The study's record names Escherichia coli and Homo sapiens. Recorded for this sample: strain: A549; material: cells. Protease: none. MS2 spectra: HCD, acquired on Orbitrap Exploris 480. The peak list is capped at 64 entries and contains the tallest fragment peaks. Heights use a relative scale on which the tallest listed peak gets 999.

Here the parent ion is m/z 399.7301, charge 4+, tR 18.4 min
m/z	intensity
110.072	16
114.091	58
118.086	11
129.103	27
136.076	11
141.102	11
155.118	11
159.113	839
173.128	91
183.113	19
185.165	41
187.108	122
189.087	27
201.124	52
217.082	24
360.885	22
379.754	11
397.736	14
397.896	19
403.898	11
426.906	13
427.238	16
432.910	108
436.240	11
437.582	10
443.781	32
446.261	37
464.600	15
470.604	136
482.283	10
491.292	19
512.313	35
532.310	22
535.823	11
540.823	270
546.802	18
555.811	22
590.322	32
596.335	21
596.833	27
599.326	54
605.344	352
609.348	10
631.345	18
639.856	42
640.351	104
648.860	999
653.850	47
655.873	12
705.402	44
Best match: SVLSEGHQRTVRKV
ID confidence: 99%
Other contenders: none
PTMs: none
Calculated monoisotopic mass: 1594.8903 Da
Precursor error: +0.6 ppm
Share of listed intensity explained: 86%
Neutral mass: 1594.891 Da
Peak identities: {"110.072": "imm. H", "118.086": "y1", "159.113": "a2", "173.128": "internal LS-CO", "183.113": "internal LS-H2O", "187.108": "b2", "189.087": "internal SE-CO", "201.124": "internal LS", "217.082": "internal SE", "360.885": "y9^3+", "379.754": "y6^2+", "403.898": "y10^3+", "432.910": "y11^3+", "443.781": "y7^2+", "470.604": "y12^3+", "512.313": "y8^2+", "532.310": "y9-NH3^2+", "540.823": "y9^2+", "596.335": "y10-H2O^2+", "596.833": "y10-NH3^2+", "605.344": "y10^2+", "639.856": "y11-H2O^2+", "640.351": "y11-NH3^2+", "648.860": "y11^2+", "705.402": "y12^2+"}